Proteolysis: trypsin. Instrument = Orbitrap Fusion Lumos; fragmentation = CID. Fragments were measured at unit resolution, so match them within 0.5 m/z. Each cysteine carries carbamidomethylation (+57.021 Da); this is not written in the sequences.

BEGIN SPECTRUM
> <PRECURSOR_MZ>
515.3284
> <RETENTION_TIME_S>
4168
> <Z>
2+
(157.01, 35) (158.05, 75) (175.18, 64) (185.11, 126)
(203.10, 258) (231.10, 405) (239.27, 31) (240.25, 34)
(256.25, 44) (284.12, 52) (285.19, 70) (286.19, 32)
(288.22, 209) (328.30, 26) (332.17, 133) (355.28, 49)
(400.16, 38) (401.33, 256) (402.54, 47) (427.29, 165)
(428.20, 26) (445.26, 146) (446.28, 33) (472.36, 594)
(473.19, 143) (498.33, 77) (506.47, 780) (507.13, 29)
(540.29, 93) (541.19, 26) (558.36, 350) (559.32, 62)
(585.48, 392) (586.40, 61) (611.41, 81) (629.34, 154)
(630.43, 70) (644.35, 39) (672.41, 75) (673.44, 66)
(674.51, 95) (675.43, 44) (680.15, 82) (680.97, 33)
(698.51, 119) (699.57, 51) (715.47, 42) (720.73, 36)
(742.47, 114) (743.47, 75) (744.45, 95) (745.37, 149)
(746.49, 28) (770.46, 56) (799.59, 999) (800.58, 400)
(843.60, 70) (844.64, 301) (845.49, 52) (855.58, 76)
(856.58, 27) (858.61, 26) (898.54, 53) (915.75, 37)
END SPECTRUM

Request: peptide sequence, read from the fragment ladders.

Since the precursor at m/z 515.3284 has charge 2+, its neutral mass is 1028.642 Da.

For the y series, read from the C-terminus and start from water plus a proton (19.018):
y1 175.18: +156.16 = R
y2 288.22: +113.04 = L/I
y3 401.33: +113.11 = L/I
y4 472.36: +71.03 = A
y5 585.48: +113.12 = L/I
y6 698.51: +113.03 = L/I
y7 799.59: +101.08 = T
y8 898.54: +98.95 = V
Step from the last y ion to MH+: 131.11 = M

The b-ion series, read from the N-terminus, with a start of 1.007 (one proton):
b2 231.10: +230.09 = a gap consistent with D + D, or E + T, or M + V
b3 332.17: +101.07 = T
b4 445.26: +113.09 = L/I
b5 558.36: +113.10 = L/I
b6 629.34: +70.98 = A
b7 742.47: +113.13 = L/I
b8 855.58: +113.11 = L/I
Step from the final b ion to the whole peptide (MH+ - H2O): 156.06 = R

Sequence matched: MVTLLAILR (theoretical mass 1028.642 Da). Note that the steps do not separate L from I.

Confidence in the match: 99%
Labelled peaks: 799.59 [y7], 506.47 [precursor-18^2], 472.36 [y4], 231.10 [b2], 800.58 [y7+i], 585.48 [y5], 558.36 [b5], 203.10 [a2], 401.33 [y3], 288.22 [y2], 427.29 [b4-18], 629.34 [b6], 445.26 [b4], 473.19 [y4+i], 332.17 [b3], 698.51 [y6], 742.47 [b7], 540.29 [b5-18], 611.41 [b6-18], 855.58 [b8], 630.43 [b6+i], 175.18 [y1], 559.32 [b5+i], 586.40 [y5+i], 898.54 [y8], 699.57 [y6+i], 446.28 [b4+i], 856.58 [b8+i], 541.19 [b5-18+i], 428.20 [b4-18+i]